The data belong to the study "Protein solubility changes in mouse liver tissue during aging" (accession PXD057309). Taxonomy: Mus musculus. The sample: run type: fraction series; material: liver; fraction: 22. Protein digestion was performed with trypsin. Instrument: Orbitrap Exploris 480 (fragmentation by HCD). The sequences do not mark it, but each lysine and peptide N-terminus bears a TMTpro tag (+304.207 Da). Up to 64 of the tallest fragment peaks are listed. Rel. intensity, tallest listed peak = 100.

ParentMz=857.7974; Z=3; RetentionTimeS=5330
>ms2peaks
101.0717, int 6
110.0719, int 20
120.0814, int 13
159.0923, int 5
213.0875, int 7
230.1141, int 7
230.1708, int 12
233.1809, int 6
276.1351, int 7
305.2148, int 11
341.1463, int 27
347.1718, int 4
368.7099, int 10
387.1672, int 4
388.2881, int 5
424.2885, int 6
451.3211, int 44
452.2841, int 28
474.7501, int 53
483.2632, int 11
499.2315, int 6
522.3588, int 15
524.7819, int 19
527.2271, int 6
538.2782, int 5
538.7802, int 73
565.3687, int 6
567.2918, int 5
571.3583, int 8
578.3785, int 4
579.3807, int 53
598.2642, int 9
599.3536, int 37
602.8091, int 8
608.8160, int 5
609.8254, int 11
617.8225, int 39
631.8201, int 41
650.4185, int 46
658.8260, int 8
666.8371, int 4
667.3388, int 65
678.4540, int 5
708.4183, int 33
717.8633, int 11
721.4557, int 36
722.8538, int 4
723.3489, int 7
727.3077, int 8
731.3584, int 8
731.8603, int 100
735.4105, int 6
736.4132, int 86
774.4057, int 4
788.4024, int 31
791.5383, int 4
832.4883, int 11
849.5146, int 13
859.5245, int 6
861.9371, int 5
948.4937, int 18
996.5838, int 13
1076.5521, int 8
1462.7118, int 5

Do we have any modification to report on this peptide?
No modifications to list.

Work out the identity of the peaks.
y1	451.32
y2	522.36
y3	579.38
y4	650.42
y5	721.46
y6	849.51
y7	996.58
b1	452.28
b2	599.35
b3	736.41
b3^2	368.71
b5	948.49
b5^2	474.75
b6	1076.55
b6^2	538.78
b7^2	631.82
b8^2	667.34
b9	1462.71
b9^2	731.86
b10^2	788.40
b11^2	861.94
y6-17	832.49
b8-17^2	658.83
b9-18^2	722.85
b9-17^2	723.35
a1	424.29
a2	571.36
a3	708.42
PD internal	213.09
FQ internal	276.14
PDQ internal	341.15
FQA internal	347.17
WAE internal	387.17
PDQW internal	527.23
PDQWA internal	598.26
PDQWAE internal	727.31
immonium Q	101.07
immonium H	110.07
immonium F	120.08
immonium W	159.09
whole tag	305.21

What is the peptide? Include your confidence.
FFHPDQWAELFQAAGAK
Confidence: confident, 99%
Alternatives: none

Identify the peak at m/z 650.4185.
m/z 650.4185 is identified as y4, representing the last 4 residues (AGAK), charge 1+.

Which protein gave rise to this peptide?
Tissue alpha-L-fucosidase (Fuca1, Q99LJ1), residues 100 to 116.

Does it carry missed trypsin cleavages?
No.

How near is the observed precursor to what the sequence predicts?
The mass error is +5.3 ppm, as the calculated m/z is 857.7929.